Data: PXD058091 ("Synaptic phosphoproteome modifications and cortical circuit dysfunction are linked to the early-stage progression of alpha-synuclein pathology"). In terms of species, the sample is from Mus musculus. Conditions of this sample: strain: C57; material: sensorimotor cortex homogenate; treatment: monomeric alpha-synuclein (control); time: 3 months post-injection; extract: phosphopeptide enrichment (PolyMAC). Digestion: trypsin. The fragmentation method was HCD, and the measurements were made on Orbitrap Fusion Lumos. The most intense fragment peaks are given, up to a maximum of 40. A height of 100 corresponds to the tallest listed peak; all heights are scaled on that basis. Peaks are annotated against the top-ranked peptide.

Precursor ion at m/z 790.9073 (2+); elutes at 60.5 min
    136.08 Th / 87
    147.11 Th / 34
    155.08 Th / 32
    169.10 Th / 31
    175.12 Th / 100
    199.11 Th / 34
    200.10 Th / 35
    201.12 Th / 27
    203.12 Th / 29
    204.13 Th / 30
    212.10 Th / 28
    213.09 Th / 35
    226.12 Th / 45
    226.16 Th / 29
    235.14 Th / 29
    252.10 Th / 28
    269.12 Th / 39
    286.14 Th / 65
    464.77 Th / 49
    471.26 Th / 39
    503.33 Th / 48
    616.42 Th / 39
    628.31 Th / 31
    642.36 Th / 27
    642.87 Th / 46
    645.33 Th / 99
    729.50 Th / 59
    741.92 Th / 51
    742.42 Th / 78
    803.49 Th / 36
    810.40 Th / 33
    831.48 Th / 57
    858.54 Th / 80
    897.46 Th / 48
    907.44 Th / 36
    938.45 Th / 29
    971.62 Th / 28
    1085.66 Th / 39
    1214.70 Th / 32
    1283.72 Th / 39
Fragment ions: y1+ 175.12 | b2+ 200.10 | b3-H3PO4+ 269.12 | y4+ 503.33 | y5+ 616.42 | y11-H3PO4++ 642.36 | y6+ 729.50 | precursor-H3PO4++ 741.92 | precursor-H3PO4++ isotope 742.42 | y7+ 858.54 | y8+ 971.62 | y9+ 1085.66 | y10+ 1214.70 | y11-H3PO4+ 1283.72
Ranked matches:
#1 AQS[Phospho]ENLELLSLKR - 99%
Calculated mass: 1579.7971 Da; Precursor mass error: +1.9 ppm; Protein's organism: Mus musculus; Precursor neutral mass: 1579.800 Da; Order not shown by the fragments: A1-Q2, S10-K12